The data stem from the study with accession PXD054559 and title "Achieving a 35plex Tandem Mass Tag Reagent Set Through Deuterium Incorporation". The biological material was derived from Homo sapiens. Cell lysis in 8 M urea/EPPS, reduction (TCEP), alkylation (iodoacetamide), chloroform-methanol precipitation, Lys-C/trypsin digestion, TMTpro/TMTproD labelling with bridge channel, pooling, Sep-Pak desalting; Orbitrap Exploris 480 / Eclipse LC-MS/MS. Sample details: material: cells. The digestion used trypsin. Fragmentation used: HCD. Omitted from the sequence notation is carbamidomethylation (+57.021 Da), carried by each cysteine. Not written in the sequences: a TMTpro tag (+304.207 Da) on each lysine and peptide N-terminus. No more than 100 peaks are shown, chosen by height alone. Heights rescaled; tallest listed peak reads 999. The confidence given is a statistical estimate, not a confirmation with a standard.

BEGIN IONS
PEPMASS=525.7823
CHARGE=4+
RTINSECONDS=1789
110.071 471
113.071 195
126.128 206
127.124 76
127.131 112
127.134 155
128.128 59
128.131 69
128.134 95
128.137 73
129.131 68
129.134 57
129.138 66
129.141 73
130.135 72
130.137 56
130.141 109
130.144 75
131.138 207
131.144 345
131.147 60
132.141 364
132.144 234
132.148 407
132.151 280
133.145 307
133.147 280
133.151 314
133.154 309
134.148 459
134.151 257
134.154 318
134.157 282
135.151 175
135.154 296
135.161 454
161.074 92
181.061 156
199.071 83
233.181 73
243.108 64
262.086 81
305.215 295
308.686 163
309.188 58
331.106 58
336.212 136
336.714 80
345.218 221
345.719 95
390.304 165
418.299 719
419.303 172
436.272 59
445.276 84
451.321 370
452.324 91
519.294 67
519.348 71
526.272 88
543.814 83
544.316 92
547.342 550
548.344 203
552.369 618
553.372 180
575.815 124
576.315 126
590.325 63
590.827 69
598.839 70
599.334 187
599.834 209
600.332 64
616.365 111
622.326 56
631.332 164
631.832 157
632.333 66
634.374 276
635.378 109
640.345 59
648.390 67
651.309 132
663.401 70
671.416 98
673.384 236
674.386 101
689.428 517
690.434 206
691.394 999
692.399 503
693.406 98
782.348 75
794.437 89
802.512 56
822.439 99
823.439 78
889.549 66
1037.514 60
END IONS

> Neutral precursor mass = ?
(m/z − 1.00728) × 4 = 2099.100 Da.

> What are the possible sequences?
1) LESGMQNM[Oxidation]SIHTK: 99%

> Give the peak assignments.
110.07 immonium H, 126.13 reporter ion, 127.12 reporter ion, 127.13 reporter ion, 127.13 reporter ion, 128.13 reporter ion, 128.13 reporter ion, 128.13 reporter ion, 128.14 reporter ion, 129.13 reporter ion, 129.13 reporter ion, 129.14 reporter ion, 129.14 reporter ion, 130.14 reporter ion, 130.14 reporter ion, 130.14 reporter ion, 130.14 reporter ion, 131.14 reporter ion, 131.14 reporter ion, 131.15 reporter ion, 132.14 reporter ion, 132.14 reporter ion, 132.15 reporter ion, 132.15 reporter ion, 133.15 reporter ion, 133.15 reporter ion, 133.15 reporter ion, 133.15 reporter ion, 134.15 reporter ion, 134.15 reporter ion, 134.15 reporter ion, 134.16 reporter ion, 135.15 reporter ion, 135.15 reporter ion, 135.16 reporter ion, 243.11 int QN, 262.09 int NM[Oxidation], 305.22 tag ion, 336.21 y3-H2O++, 336.71 y3-H2O++ iso1, 345.22 y3++, 345.72 y3++ iso1, 390.30 a1, 418.30 b1, 419.30 b1 iso1, 436.27 y5-H2O++, 445.28 y5++, 451.32 y1, 452.32 y1 iso1, 519.35 a2, 543.81 y7-CH4SO++, 544.32 y7-CH4SO++ iso1, 547.34 b2, 548.34 b2 iso1, 552.37 y2, 553.37 y2 iso1, 575.82 y7++, 576.32 y7++ iso1, 616.37 b3-H2O, 631.33 y8-NH3++, 631.83 y8-NH3++ iso1, 632.33 y8-NH3++ iso2, 634.37 b3, 635.38 b3 iso1, 663.40 a4, 671.42 y3-H2O, 673.38 b4-H2O, 674.39 b4-H2O iso1, 689.43 y3, 690.43 y3 iso1, 691.39 b4, 692.40 b4 iso1, 693.41 b4 iso2, 794.44 a5, 802.51 y4, 822.44 b5, 823.44 b5 iso1, 889.55 y5

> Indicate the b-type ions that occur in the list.
b1, b2, b3, b4 and b5.

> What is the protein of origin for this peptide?
Keratin, type II cytoskeletal 8 (KRT8, P05787), residues 402 to 414.

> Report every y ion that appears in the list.
y1, y2, y3, y4, y5 and y7.

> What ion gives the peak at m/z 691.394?
The annotation at m/z 691.394 is b4, which stands for the first 4 residues (LESG), charge 1+.